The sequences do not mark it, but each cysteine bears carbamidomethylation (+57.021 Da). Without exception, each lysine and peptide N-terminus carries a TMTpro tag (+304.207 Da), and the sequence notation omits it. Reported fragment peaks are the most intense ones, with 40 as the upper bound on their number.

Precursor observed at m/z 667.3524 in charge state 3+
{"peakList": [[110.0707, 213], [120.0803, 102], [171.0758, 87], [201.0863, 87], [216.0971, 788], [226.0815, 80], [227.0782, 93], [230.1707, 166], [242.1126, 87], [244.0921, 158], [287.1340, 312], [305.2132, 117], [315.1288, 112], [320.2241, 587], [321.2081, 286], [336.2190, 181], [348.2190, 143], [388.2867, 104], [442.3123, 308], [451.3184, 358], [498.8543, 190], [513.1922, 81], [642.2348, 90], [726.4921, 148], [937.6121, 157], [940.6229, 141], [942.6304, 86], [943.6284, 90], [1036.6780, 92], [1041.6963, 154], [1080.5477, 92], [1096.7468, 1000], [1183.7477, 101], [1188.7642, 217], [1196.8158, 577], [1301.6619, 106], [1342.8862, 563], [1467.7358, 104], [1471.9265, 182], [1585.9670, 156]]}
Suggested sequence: GFIEVDDHCATK [0.60]
Neutral mass: 1999.035 Da
Labelled peaks:
451.3184	y1
1080.5477	b7
110.0707	imm. H
120.0803	imm. F
305.2132	whole tag

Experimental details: enzyme=trypsin. MS used: Orbitrap Exploris 480. Peaks come from MaxQuant's processed lists, in which most multiply charged fragments are given as 1+.